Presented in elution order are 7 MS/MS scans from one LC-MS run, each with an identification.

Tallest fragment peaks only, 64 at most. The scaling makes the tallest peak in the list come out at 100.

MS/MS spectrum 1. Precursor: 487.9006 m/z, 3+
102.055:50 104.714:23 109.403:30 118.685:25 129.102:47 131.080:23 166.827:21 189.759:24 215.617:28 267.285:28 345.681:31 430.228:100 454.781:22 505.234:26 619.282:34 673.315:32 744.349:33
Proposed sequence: DKVM(+15.99)EVANEPGEK (confidence 90%)
Fragment matches: imm(E) at 102.055, y1-H2O at 129.102, y4²⁺ at 215.617, y4 at 430.228, y6 at 673.315, y7 at 744.349

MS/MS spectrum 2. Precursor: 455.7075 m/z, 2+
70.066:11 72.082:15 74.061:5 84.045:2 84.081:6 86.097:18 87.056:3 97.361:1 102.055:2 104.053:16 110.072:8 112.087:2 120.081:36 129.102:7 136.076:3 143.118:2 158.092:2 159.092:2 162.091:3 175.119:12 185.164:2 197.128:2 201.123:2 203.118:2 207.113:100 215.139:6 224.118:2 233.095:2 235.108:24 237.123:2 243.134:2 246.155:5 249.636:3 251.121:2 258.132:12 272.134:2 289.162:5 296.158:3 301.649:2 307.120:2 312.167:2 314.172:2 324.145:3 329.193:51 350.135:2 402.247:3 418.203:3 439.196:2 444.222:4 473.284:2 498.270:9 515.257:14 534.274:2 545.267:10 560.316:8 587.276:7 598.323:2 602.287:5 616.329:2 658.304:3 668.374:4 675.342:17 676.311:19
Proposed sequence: SFMTDPGR (confidence 99%)
Fragment matches: imm(P) at 70.066, imm(T) at 74.061, imm(M) at 104.053, imm(R-NH3) at 112.087, imm(F) at 120.081, y1-NH3 at 158.092, y1 at 175.119, a2 at 207.113, MT internal at 233.095, b2 at 235.108, y3-NH3 at 312.167, y3 at 329.193, y4 at 444.222, y5 at 545.267, y6 at 676.311
Probable co-eluting peptide: TKDLGTFSPENR (3+), giving y2 at 289.162, y3 at 418.203, y4 at 515.257, y5 at 602.287, b6 at 616.329

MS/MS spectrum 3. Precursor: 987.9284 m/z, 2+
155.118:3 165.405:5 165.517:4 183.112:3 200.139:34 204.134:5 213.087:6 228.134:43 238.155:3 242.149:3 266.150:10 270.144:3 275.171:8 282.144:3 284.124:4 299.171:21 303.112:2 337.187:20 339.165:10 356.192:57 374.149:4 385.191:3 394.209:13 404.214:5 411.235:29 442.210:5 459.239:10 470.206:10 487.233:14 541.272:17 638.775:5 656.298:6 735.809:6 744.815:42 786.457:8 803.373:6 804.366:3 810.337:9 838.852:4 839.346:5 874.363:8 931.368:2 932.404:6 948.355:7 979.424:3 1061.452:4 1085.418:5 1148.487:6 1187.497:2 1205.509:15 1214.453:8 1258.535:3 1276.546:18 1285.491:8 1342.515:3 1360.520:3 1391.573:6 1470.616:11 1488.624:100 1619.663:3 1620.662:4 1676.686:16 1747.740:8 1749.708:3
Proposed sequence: NLAGMPDAGSEEFDHEAGK (confidence 99%)
Fragment matches: a2 at 200.139, y2 at 204.134, PD internal at 213.087, b2 at 228.134, LAG internal at 242.149, y3 at 275.171, b3-NH3 at 282.144, PDA internal at 284.124, b3 at 299.171, b4-NH3 at 339.165, b4 at 356.192, y4 at 404.214, a5 at 459.239, b5-NH3 at 470.206, b5 at 487.233, y5 at 541.272, y12²⁺ at 638.775, y6 at 656.298, y14-H2O²⁺ at 735.809, y14²⁺ at 744.815, y7 at 803.373, y15²⁺ at 810.337, y16²⁺ at 838.852, y16²⁺ 13C at 839.346, y17²⁺ at 874.363, y8 at 932.404, prec-NH3²⁺ at 979.424, y9 at 1061.452, y10 at 1148.487, y11-H2O at 1187.497, y11 at 1205.509, y12-H2O at 1258.535, y12 at 1276.546, y13 at 1391.573, y14-H2O at 1470.616, y14 at 1488.624, y15 at 1619.663, y15 13C at 1620.662, y16 at 1676.686

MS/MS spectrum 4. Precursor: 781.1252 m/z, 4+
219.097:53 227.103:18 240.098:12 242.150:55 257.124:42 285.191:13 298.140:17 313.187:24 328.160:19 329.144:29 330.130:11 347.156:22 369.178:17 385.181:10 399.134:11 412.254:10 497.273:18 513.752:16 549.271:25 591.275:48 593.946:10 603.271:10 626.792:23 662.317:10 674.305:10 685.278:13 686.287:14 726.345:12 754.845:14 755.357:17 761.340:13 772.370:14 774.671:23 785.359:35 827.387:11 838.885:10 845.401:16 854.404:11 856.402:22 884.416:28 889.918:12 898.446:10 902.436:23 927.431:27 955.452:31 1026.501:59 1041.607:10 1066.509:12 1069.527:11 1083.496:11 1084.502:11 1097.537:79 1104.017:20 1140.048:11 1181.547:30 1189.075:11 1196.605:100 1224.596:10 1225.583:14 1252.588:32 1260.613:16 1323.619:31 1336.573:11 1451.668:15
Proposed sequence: GLAAVDYHAQAVPEAAKPANTGEDAAQGAQAE (confidence 90%)
Fragment matches: y2 at 219.097, PE internal at 227.103, b3 at 242.150, AQG internal at 257.124, a4 at 285.191, PEA internal at 298.140, b4 at 313.187, AAQG internal at 328.160, y3-H2O at 329.144, y3-NH3 at 330.130, y3 at 347.156, PEAA internal at 369.178, QGAQ internal at 385.181, b5 at 412.254, PEAAK internal at 497.273, b10²⁺ at 513.752, b11²⁺ at 549.271, y6 at 603.271, y7 at 674.305, b9 at 898.446, b10 at 1026.501, b11 at 1097.537, y23-NH3²⁺ at 1104.017, b24²⁺ at 1189.075, b12 at 1196.605, b25²⁺ at 1224.596

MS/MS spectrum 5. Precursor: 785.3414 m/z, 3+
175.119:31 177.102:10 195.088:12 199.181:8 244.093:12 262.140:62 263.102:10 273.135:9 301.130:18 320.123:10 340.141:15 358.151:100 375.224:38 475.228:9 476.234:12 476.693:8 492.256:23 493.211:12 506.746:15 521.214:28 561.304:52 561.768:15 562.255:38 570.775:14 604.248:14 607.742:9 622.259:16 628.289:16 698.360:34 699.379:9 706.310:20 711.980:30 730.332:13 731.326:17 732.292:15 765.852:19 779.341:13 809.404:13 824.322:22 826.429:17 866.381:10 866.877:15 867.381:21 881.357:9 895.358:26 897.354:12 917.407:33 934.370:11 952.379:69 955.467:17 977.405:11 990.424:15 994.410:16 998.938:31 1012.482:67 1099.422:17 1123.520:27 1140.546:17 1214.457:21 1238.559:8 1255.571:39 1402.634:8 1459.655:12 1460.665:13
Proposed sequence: YGHYTSDAGFDQGEQHWLDK (confidence 99%)
Fragment matches: GH internal at 195.088, DQ internal at 244.093, y2 at 262.140, FD internal at 263.102, HY-CO internal at 273.135, HY internal at 301.130, GFD internal at 320.123, b3-H2O at 340.141, b3 at 358.151, y3 at 375.224, b9²⁺ at 476.693, y8²⁺ at 506.746, b4 at 521.214, y4 at 561.304, y9-H2O²⁺ at 561.768, y9-NH3²⁺ at 562.255, y9²⁺ at 570.775, b5-H2O at 604.248, b11²⁺ at 607.742, b5 at 622.259, y10²⁺ at 628.289, y5 at 698.360, y18³⁺ at 711.980, y12²⁺ at 730.332, y13²⁺ at 765.852, prec-H2O³⁺ at 779.341, b7 at 824.322, y6 at 826.429, y15²⁺ at 866.877, y15²⁺ 13C at 867.381, b8 at 895.358, b16²⁺ at 897.354, y16²⁺ at 917.407, b9-H2O at 934.370, b9 at 952.379, y7 at 955.467, y17-NH3²⁺ at 990.424, y17²⁺ at 998.938, y8 at 1012.482, y9-NH3 at 1123.520, y9 at 1140.546, y10 at 1255.571, y11 at 1402.634, y12 at 1459.655, y12 13C at 1460.665

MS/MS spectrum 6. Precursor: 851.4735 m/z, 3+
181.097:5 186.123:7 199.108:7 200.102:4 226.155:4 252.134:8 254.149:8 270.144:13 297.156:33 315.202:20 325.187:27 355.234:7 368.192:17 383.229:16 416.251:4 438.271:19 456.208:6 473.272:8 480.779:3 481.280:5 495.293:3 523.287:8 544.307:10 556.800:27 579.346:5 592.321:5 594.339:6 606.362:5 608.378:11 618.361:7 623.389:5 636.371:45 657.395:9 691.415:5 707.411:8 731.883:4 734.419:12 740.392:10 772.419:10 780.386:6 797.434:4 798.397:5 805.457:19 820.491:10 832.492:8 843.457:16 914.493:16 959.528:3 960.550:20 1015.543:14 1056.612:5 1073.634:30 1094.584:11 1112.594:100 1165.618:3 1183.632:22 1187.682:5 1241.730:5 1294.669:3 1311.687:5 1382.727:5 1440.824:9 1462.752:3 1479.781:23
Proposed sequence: GPVPTAIPVQLPAQAPTAADIAGTPAK (confidence 99%)
Fragment matches: PT-H2O internal at 181.097, PT internal at 199.108, AQ internal at 200.102, a3 at 226.155, PTA-H2O internal at 252.134, b3 at 254.149, PTA internal at 270.144, PAQ internal at 297.156, y3 at 315.202, PVQ internal at 325.187, PAQA internal at 368.192, PTAI internal at 383.229, y4 at 416.251, IPVQ internal at 438.271, PTAAD internal at 456.208, y5 at 473.272, a6 at 495.293, b6 at 523.287, y6 at 544.307, y12²⁺ at 556.800, PVPTAI internal at 579.346, y13²⁺ at 592.321, PVQLPA internal at 606.362, a7 at 608.378, b7-H2O at 618.361, b7 at 636.371, y7 at 657.395, y16-NH3²⁺ at 731.883, y16²⁺ at 740.392, y8 at 772.419, b9 at 832.492, y9 at 843.457, y10 at 914.493, b10 at 960.550, y11 at 1015.543, b11-NH3 at 1056.612, b11 at 1073.634, y12-H2O at 1094.584, y12 at 1112.594, y13-H2O at 1165.618, y13 at 1183.632, b13 at 1241.730, y14-NH3 at 1294.669, y14 at 1311.687, y15 at 1382.727, b15 at 1440.824, y16-NH3 at 1462.752, y16 at 1479.781

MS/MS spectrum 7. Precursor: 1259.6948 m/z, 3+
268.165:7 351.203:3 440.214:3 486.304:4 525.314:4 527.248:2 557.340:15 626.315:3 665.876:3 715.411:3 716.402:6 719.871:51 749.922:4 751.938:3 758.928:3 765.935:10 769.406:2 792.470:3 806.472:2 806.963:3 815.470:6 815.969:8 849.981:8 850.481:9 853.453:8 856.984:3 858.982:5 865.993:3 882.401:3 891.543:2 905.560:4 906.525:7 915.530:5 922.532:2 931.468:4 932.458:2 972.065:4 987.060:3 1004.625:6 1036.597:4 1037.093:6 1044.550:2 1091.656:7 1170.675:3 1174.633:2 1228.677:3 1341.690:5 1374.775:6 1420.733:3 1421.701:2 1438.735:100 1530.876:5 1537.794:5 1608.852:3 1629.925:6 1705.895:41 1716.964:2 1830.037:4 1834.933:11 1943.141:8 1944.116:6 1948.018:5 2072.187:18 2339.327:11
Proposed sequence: VTPARPGLIVSPADGVVSLIEPAVPPAELGMADAPLTR (confidence 99%)
Fragment matches: PGL internal at 268.165, b4-H2O at 351.203, PADGV internal at 440.214, y4 at 486.304, b5 at 525.314, y5 at 557.340, b15²⁺ at 716.402, y14²⁺ at 719.871, b16²⁺ at 765.935, y15²⁺ at 769.406, b8 at 792.470, b17-H2O²⁺ at 806.472, b17-NH3²⁺ at 806.963, b17²⁺ at 815.470, b17²⁺ 13C at 815.969, b18-H2O²⁺ at 849.981, b18-NH3²⁺ at 850.481, y17²⁺ at 853.453, b18²⁺ at 858.982, b9 at 905.560, b19-H2O²⁺ at 906.525, b19²⁺ at 915.530, y9 at 931.468, b20²⁺ at 972.065, b10 at 1004.625, b21²⁺ at 1036.597, b21²⁺ 13C at 1037.093, y10 at 1044.550, b11 at 1091.656, y13 at 1341.690, b14 at 1374.775, y14-H2O at 1420.733, y14-NH3 at 1421.701, y14 at 1438.735, b16 at 1530.876, y15 at 1537.794, y16 at 1608.852, b17 at 1629.925, y17 at 1705.895, b18 at 1716.964, b19 at 1830.037, y18 at 1834.933, b20 at 1943.141, y19 at 1948.018, b21 at 2072.187, b24 at 2339.327

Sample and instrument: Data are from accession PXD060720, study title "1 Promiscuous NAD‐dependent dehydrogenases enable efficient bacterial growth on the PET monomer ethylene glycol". The sample derives from Paracoccus denitrificans SD1. Conditions of this sample: material: cells. The digesting enzyme was trypsin. Mass spectrometer Orbitrap Exploris 480, fragmentation HCD.